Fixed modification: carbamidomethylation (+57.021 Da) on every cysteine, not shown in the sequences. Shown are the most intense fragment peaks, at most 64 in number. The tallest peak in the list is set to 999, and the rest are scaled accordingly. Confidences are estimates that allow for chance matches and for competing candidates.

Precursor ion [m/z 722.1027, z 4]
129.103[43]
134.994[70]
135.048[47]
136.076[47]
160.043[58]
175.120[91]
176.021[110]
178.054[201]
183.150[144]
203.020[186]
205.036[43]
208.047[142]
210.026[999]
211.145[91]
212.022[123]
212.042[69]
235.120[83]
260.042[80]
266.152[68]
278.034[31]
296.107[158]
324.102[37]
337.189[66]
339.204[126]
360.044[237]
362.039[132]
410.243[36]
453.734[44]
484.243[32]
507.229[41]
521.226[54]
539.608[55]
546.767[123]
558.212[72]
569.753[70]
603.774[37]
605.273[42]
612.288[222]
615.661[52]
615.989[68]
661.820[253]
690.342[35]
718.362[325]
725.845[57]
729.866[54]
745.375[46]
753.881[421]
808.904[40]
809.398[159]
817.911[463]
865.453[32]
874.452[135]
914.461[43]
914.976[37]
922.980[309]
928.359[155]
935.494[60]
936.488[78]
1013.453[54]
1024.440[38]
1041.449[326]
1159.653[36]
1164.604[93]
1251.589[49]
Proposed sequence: CYPHPGSELPLQALVMGEGTCEKRR (0.99)
Theoretical neutral mass: 2884.3782 Da
Error: +1.2 ppm
From protein: Insulin-like growth factor-binding protein 2 (IGFBP2, P18065)
Protein's organism: Homo sapiens
Precursor neutral mass: 2884.382 Da
Residues the ladder does not order: C1-Y2, P3-H4, P5-E8, G17-E18, G19-R24
Peaks accounted for: 817.911: y14++, 753.881: y13++, 1041.449: b9, 718.362: y12++, 922.980: y16++, 661.820: y11++, 612.288: y10++, 809.398: y14-NH3++, 296.107: a2, 928.359: b8, 183.150: int. LP-CO, 874.452: y15++, 339.204: int. PLQ, 546.767: y9++, 1164.604: y21++, 211.145: int. LP, 175.120: y1, 235.120: int. PH, 558.212: b4, 569.753: b10++, 725.845: b13++, 1013.453: a9, 521.226: b9++, 615.661: y16+++, 1251.589: b11, 136.076: imm(Y), 745.375: y13-NH3++, 453.734: y7++, 914.461: y16-NH3++, 605.273: int. PHPGSE, 808.904: y14-H2O++, 324.102: b2, 603.774: y10-NH3++, 410.243: int. PLQA, 865.453: y15-H2O++, 484.243: int. PGSEL

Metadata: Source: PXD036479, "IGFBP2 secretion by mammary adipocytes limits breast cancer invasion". The sample was taken from Homo sapiens. Experimental condition: material: conditioned medium; extract: GFP-trap immunoprecipitation after DTBP cross-linking. Proteins were proteolysed with trypsin. Mass spectrometer: Q Exactive HF. Fragmentation method: HCD.